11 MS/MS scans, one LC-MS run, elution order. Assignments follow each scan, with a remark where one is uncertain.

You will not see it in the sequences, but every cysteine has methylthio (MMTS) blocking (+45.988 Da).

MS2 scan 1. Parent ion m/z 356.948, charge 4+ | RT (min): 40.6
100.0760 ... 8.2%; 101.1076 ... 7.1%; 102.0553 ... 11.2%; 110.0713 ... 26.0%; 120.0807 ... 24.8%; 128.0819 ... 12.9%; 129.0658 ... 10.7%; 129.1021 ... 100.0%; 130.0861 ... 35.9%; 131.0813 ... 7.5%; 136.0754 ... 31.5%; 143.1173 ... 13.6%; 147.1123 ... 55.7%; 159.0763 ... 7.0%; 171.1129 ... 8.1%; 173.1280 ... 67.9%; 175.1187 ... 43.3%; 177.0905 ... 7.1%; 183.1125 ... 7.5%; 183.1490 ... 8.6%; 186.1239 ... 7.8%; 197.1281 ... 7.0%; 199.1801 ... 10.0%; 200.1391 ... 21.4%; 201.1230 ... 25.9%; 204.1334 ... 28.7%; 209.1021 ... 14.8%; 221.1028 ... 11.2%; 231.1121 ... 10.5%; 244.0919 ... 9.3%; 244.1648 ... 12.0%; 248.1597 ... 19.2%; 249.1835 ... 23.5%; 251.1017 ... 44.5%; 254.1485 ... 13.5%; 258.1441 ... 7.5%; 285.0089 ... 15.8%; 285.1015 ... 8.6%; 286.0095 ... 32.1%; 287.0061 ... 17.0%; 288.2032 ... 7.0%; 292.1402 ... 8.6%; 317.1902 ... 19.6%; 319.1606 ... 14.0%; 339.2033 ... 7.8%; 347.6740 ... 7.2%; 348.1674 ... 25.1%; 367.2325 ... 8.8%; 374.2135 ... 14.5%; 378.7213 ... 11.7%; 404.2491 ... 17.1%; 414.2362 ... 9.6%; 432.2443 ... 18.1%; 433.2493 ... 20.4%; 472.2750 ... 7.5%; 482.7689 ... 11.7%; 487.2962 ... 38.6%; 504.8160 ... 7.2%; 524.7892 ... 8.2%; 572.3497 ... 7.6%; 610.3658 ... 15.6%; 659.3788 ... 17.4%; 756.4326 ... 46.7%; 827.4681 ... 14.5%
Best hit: LSIM(+15.99)HAPSARPTK - 99%
Mods: oxidation on M4 | Bond coverage: 8 of 12 | From protein: Acetyl-CoA hydrolase (ACH1, P32316) | Order taken from the database: L1-S2, I3-M4, A9-P11
Fragment ions: 129.1021 [y1-H2O] | 173.1280 [a2] | 147.1123 [y1] | 756.4326 [y7] | 130.0861 [y1-NH3] | 110.0713 [immonium H] | 201.1230 [b2] | 248.1597 [y2] | 659.3788 [y6] | 827.4681 [y8] | 378.7213 [y7^2] | 482.7689 [y9^2] | 414.2362 [y8^2] | 572.3497 [y5] | 183.1125 [b2-H2O] | 101.1076 [immonium K]

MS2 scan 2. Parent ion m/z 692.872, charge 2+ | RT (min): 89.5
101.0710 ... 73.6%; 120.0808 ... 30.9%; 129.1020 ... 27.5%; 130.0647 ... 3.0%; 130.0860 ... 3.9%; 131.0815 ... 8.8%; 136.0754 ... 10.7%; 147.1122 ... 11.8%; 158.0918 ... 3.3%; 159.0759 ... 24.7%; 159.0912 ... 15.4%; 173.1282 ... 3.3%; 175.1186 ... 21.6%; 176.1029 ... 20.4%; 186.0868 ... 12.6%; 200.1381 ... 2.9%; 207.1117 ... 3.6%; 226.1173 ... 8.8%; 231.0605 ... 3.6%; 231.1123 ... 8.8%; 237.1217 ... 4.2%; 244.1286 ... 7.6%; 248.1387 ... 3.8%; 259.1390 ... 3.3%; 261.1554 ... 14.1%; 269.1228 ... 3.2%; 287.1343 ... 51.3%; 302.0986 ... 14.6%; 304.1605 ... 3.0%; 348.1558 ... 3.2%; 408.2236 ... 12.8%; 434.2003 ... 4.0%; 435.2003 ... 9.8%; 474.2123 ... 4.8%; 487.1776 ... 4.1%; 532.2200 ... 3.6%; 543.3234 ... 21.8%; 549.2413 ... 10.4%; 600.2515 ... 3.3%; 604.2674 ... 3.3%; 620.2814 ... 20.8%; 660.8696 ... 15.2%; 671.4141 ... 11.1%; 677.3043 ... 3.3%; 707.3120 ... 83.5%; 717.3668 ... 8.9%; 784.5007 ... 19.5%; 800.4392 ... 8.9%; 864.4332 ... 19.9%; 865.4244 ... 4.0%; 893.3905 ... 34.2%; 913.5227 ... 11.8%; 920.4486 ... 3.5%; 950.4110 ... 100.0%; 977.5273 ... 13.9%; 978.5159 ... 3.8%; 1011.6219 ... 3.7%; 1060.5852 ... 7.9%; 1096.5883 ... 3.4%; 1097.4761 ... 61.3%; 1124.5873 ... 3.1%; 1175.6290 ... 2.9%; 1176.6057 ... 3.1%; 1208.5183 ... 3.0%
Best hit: RVINSM(+15.99)FIFNK - 90%
Mods: oxidation on M6 | Bond coverage: 5 of 10 | Order taken from the database: R1-M6
Fragment ions: 120.0808 [immonium F] | 129.1020 [y1-H2O] | 864.4332 [b7] | 660.8696 [p-CH4SO^2] | 261.1554 [y2] | 977.5273 [b8] | 408.2236 [y3] | 147.1122 [y1] | 913.5227 [b8-CH4SO] | 717.3668 [b6] | 800.4392 [b7-CH4SO] | 1060.5852 [b9-CH4SO] | 244.1286 [y2-NH3] | 130.0860 [y1-NH3] | 1096.5883 [a9] | 1124.5873 [b9]

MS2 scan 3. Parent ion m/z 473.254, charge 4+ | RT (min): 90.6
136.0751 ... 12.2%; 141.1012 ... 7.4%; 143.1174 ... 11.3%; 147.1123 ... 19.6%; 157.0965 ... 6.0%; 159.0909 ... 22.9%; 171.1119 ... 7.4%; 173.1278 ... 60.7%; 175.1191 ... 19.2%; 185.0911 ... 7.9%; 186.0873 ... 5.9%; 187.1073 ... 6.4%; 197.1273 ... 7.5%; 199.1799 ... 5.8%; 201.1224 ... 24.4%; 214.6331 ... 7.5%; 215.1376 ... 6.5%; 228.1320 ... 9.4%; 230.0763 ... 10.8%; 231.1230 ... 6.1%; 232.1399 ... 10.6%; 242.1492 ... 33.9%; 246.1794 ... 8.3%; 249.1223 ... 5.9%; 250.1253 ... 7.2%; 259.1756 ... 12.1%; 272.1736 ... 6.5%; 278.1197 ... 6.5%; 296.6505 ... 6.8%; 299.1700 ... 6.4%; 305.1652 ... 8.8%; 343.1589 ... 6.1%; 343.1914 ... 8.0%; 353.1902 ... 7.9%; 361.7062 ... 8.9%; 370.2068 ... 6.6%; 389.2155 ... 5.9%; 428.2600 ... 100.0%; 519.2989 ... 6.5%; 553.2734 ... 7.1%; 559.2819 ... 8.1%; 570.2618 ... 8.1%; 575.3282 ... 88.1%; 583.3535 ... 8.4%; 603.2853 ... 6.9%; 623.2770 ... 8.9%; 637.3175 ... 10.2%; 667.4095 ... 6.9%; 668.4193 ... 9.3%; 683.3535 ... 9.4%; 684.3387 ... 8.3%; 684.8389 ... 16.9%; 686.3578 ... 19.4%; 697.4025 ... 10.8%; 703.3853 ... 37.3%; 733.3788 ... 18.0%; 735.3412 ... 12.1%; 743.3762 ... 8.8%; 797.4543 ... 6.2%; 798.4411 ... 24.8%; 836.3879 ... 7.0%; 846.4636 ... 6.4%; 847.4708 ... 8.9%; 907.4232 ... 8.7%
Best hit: KHGQWLNDLTNSHLVK - 90%
Mods: none | Bond coverage: 6 of 15 | From protein: Vacuolar transporter chaperone complex subunit 2 (VTC2, P43585) | Order taken from the database: K1-W5, L6-L9, S12-L14
Fragment ions: 798.4411 [y7] | 159.0909 [immonium W] | 147.1123 [y1] | 733.3788 [b6-NH3] | 697.4025 [y6] | 637.3175 [b5] | 583.3535 [y5] | 246.1794 [y2]

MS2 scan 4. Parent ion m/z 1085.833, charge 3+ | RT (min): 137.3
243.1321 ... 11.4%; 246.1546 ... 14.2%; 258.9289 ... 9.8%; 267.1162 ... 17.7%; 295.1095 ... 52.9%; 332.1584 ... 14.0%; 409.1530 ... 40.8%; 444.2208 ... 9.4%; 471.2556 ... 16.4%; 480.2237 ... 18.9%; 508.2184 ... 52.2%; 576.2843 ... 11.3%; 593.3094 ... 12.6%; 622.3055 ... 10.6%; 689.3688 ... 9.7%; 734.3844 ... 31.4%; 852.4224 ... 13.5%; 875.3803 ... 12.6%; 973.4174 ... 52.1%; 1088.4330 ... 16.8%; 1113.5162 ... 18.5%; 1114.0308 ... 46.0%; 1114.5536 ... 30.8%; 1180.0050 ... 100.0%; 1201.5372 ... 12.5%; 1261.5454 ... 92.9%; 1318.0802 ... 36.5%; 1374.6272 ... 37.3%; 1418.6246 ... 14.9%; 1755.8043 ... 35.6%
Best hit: M(+15.99)FNVLLYPEEEEEEEDVIRGGEQEEAR - 90%
Mods: oxidation on M1 | Bond coverage: 8 of 26 | From protein: UBA domain-containing protein RUP1 (RUP1, Q12242) | Order taken from the database: M1-F2, P8-R19, G20-E25, A26-R27
Fragment ions: 1180.0050 [y20^2] | 1261.5454 [y21^2] | 295.1095 [b2] | 508.2184 [b4] | 409.1530 [b3] | 1374.6272 [y23^2] | 1318.0802 [y22^2] | 734.3844 [b6] | 480.2237 [a4] | 267.1162 [a2] | 246.1546 [y2] | 875.3803 [y8] | 444.2208 [b4-CH4SO]

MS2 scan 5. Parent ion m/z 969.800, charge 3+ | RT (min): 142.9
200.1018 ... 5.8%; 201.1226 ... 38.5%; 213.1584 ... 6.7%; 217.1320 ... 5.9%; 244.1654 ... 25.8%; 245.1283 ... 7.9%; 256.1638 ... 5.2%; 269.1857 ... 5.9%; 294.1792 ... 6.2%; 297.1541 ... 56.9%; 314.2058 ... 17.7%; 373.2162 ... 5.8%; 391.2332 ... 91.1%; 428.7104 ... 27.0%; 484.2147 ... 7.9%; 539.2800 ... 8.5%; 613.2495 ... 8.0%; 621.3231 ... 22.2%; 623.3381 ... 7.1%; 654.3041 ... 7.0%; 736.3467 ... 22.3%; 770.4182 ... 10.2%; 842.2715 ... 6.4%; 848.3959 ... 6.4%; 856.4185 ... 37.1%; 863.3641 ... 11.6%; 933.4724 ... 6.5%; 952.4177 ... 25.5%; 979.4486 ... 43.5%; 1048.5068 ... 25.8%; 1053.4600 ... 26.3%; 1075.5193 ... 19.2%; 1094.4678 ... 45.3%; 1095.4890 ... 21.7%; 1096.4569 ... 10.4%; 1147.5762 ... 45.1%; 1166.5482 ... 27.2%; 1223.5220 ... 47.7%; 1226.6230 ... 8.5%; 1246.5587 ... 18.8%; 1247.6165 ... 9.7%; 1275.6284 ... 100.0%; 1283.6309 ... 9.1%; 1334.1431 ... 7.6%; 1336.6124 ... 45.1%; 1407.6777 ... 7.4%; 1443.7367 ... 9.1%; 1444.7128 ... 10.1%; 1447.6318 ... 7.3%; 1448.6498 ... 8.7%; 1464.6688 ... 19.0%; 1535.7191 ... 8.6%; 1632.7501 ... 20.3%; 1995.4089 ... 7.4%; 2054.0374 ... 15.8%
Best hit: TVLVYGHYDVQPAQLEDGWDTEPFK - 99%
Mods: none | Bond coverage: 18 of 24 | From protein: Cys-Gly metallodipeptidase DUG1 (DUG1, P43616) | Order taken from the database: T1-V2, V4-Y5, G6-H7, G18-W19, T21-E22, F24-K25
Fragment ions: 1275.6284 [b11] | 391.2332 [y3] | 297.1541 [int QPA] | 1223.5220 [y10] | 1094.4678 [y9] | 1336.6124 [y11] | 1147.5762 [b10] | 979.4486 [y8] | 201.1226 [b2] | 1166.5482 [y20^2] | 1048.5068 [b9] | 736.3467 [y6] | 621.3231 [y5] | 1632.7501 [y14] | 1464.6688 [y12] | 314.2058 [b3] | 770.4182 [b7] | 1443.7367 [b13] | 1535.7191 [y13] | 539.2800 [int PAQLE] | 245.1283 [int PF] | 1447.6318 [y12-NH3] | 654.3041 [int PAQLED] | 213.1584 [int VL] | 933.4724 [b8] | 294.1792 [y2] | 217.1320 [int PF-CO] | 200.1018 [int AQ]

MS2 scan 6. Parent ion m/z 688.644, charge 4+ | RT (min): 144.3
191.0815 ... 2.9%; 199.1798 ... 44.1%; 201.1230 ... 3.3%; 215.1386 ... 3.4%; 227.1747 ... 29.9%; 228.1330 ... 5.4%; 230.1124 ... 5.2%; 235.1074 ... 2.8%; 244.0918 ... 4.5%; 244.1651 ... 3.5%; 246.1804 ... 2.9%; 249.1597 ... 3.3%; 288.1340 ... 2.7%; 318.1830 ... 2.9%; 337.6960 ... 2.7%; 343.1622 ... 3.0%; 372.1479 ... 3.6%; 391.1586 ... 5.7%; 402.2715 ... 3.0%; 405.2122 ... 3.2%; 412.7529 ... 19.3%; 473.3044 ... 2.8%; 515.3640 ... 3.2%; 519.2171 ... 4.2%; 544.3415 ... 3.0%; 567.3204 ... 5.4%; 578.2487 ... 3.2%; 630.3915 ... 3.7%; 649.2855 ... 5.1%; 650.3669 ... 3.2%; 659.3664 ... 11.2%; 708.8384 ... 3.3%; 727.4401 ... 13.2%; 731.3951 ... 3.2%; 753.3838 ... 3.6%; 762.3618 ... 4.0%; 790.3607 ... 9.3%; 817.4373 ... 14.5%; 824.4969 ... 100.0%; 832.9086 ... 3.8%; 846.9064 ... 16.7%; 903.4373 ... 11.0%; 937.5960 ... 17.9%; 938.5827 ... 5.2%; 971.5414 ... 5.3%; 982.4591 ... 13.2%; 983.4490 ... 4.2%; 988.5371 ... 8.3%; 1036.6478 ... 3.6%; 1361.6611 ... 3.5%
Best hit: ILASFVKPNQVFGADQVIPPDVLKR - 90%
Mods: none | Bond coverage: 6 of 24 | From protein: LAS seventeen-binding protein 3 (LSB3, P43603) | Order taken from the database: A3-Q16, V17-I18, V22-R25
Fragment ions: 824.4969 [y7] | 199.1798 [a2] | 227.1747 [b2] | 412.7529 [y7^2] | 727.4401 [y6] | 988.5371 [y18-NH3^2] | 391.1586 [int FGAD] | 228.1330 [int QV] | 244.0918 [int DQ] | 630.3915 [y5] | 1036.6478 [y9] | 372.1479 [int GADQ] | 515.3640 [y4] | 405.2122 [int ASFV] | 343.1622 [int DQV] | 235.1074 [int SF]
Probable co-eluting peptide: RFEGTIYDYRDYILQSADAAGVVK [z=4] - 246.1804 [y2] | 402.2715 [y4] | 473.3044 [y5] | 544.3415 [y6] | 659.3664 [y7] | 817.4373 [y9] | 982.4591 [b8]

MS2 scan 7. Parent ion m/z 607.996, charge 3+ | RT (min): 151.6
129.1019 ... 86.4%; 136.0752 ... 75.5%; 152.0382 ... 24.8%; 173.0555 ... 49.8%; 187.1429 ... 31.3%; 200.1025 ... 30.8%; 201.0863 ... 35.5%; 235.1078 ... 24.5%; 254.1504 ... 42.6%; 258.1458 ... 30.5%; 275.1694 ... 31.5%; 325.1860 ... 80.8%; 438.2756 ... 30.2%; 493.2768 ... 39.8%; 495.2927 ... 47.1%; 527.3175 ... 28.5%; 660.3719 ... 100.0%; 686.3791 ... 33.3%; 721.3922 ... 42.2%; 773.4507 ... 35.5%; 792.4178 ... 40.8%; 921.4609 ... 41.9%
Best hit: FVKGDLLQEAIDFAQK - 90%
Mods: none | Bond coverage: 7 of 15 | From protein: Probable proteasome subunit alpha type-7 (PRE10, P21242) | Order taken from the database: F1-L6, I11-D12, F13-A14, Q15-K16
Fragment ions: 660.3719 [b6] | 129.1019 [y1-H2O] | 721.3922 [y6] | 921.4609 [y8] | 792.4178 [y7] | 493.2768 [y4] | 773.4507 [b7] | 275.1694 [y2] | 258.1458 [y2-NH3]

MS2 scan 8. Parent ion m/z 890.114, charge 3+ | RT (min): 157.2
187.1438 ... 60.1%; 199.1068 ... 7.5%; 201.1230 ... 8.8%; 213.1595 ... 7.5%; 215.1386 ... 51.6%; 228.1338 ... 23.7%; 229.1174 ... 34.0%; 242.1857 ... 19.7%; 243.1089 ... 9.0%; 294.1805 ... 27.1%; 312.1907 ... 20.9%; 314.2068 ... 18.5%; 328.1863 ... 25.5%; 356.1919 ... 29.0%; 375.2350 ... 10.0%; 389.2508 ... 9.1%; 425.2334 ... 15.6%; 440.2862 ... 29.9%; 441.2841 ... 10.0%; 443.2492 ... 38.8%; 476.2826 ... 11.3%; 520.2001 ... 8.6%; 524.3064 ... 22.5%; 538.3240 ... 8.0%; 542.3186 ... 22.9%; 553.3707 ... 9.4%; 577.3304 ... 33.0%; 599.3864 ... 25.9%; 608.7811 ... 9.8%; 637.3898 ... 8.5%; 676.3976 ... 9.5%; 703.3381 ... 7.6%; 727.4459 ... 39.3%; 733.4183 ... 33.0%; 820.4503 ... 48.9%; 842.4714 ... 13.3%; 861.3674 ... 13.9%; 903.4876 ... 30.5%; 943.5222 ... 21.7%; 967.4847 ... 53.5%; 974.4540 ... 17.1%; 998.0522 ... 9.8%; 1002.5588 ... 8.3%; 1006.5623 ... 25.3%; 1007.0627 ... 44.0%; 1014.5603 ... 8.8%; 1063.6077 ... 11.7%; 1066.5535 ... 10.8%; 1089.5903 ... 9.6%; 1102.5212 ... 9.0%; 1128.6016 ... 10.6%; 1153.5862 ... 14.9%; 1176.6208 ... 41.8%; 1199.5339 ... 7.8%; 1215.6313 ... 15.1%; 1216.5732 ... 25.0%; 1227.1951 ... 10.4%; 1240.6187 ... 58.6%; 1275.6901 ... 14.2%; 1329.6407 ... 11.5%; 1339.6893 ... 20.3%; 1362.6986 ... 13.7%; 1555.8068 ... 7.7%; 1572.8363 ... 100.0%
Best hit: LNQPSYGDLNNLVSSVM(+15.99)SGVTTSLR - 99%
Mods: oxidation on M17 | Bond coverage: 15 of 24 | From protein: Tubulin beta chain (TUB2, P02557) | Order taken from the database: L1-N2, P4-Y6, G7-N10, N11-L12, S23-R25
Fragment ions: 1240.6187 [y12] | 967.4847 [y9] | 820.4503 [y8] | 1176.6208 [y12-CH4SO] | 577.3304 [y5] | 733.4183 [y7] | 903.4876 [y9-CH4SO] | 356.1919 [b3] | 228.1338 [b2] | 1339.6893 [y13] | 1153.5862 [y11] | 1275.6901 [y13-CH4SO] | 1329.6407 [b12] | 476.2826 [y4] | 1066.5535 [y10] | 375.2350 [y3] | 1089.5903 [y11-CH4SO] | 676.3976 [y6] | 1102.5212 [b10] | 520.2001 [int PSYGD] | 1002.5588 [y10-CH4SO] | 1199.5339 [b11-NH3] | 703.3381 [b6]
Probable co-eluting peptide: TIVEVLPTLKPIFSNATDQPILTR [z=3] - 215.1386 [b2] | 314.2068 [b3] | 389.2508 [y3] | 443.2492 [b4] | 542.3186 [b5] | 599.3864 [y5] | 727.4459 [y6] | 842.4714 [y7] | 943.5222 [y8] | 1014.5603 [y9] | 1128.6016 [y10] | 1215.6313 [y11] | 1362.6986 [y12] | 1572.8363 [y14]

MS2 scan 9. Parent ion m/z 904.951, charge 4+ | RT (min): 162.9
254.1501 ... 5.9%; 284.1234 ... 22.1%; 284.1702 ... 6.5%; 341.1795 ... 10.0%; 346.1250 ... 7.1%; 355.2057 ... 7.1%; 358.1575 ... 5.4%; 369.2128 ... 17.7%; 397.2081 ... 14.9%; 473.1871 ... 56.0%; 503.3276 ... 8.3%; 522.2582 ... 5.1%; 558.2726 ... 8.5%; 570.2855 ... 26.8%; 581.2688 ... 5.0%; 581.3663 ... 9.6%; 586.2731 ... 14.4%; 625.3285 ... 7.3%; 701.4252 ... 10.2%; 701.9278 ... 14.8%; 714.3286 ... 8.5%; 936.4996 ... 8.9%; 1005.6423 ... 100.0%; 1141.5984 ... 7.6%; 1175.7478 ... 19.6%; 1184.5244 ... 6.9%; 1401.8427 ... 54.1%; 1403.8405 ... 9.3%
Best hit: DLEDIGAGDQGIM(+15.99)FGYATDETPEGLPLTILLAHK - 90%
Mods: oxidation on M13 | Bond coverage: 11 of 33 | From protein: S-adenosylmethionine synthase 1 (SAM1, P10659) | Order taken from the database: D1-E3, G6-A7, G8-I12, M13-T21, P22-E23, G24-L25, P26-I29, H33-K34
Fragment ions: 1005.6423 [y9] | 473.1871 [b4] | 1401.8427 [y13] | 284.1234 [int PEG] | 1175.7478 [y11] | 397.2081 [int PEGL] | 701.9278 [y13^2+i] | 586.2731 [b5] | 701.4252 [y13^2] | 581.3663 [y5] | 714.3286 [b7] | 558.2726 [a5] | 503.3276 [y9^2] | 346.1250 [int TDE] | 355.2057 [y3] | 1184.5244 [b12] | 284.1702 [y2] | 358.1575 [b3]

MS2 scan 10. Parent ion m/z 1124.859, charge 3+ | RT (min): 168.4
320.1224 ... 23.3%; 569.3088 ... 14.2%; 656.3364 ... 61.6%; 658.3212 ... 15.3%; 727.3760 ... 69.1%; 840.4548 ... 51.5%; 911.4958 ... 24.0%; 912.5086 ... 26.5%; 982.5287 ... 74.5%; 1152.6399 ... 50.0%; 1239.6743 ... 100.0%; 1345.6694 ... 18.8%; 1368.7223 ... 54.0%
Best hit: GFDVGTVMSM(+15.99)LSGSGGGSQSM(+15.99)GASGLAALASQFFK - 45%; alternatively GFDVGTVM(+15.99)SMLSGSGGGSQSM(+15.99)GASGLAALASQFFK - 30%; alternatively GFDVGTVM(+15.99)SM(+15.99)LSGSGGGSQSMGASGLAALASQFFK - 15%
Too few site-determining ions to place the modification firmly.
From protein: [PIN+] prion protein RNQ1 (RNQ1, P25367)
Fragment ions for the first candidate: 1239.6743 [y12] | 982.5287 [y9] | 727.3760 [y6] | 656.3364 [y5] | 840.4548 [y7] | 1152.6399 [y11] | 911.4958 [y8] | 320.1224 [b3] | 658.3212 [b7-H2O] | 569.3088 [y4]

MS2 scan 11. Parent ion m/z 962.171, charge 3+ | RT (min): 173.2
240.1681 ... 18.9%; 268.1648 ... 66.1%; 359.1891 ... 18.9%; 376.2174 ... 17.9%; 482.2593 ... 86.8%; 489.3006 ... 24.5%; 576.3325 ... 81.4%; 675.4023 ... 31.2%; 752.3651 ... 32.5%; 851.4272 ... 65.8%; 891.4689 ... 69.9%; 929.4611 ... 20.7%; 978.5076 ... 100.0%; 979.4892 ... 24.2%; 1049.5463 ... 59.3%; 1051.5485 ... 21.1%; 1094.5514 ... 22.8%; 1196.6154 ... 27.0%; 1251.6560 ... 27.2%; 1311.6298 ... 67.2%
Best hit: GGLTYNDFLILPGLVDFASSEVSLQTK - 90%
Mods: none | Bond coverage: 10 of 26 | From protein: Inosine-5'-monophosphate dehydrogenase 2 (IMD2, P38697) | Order taken from the database: G1-I10, L11-V15, S20-E21, Q25-K27
Fragment ions: 978.5076 [y9] | 482.2593 [int PGLVD] | 576.3325 [y5] | 891.4689 [y8] | 1311.6298 [y12] | 268.1648 [int LPG] | 1049.5463 [y10] | 675.4023 [y6] | 1196.6154 [y11] | 489.3006 [y4] | 1094.5514 [b10] | 359.1891 [y3-NH3] | 376.2174 [y3]

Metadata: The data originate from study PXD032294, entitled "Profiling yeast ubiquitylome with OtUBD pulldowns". Sample origin: Saccharomyces cerevisiae. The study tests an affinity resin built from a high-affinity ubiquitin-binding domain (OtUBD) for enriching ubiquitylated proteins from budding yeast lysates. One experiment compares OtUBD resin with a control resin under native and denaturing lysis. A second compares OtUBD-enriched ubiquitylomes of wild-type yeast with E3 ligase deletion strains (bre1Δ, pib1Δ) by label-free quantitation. Yeast grown in YPD to mid-log phase and lysed by cryogrinding with NEM. Lysate was native or urea-denatured, then pulled down with OtUBD or control resin and eluted with glycine pH 2.5. Proteins were MMTS-alkylated, trypsin-digested and analysed by LC-MS/MS on a Q Exactive. Sample conditions: material: whole cell lysate, affinity pulldown eluate; medium: YPD; time: mid-exponential phase. Proteolysis: trypsin. Measurements were performed with Q Exactive as the instrument.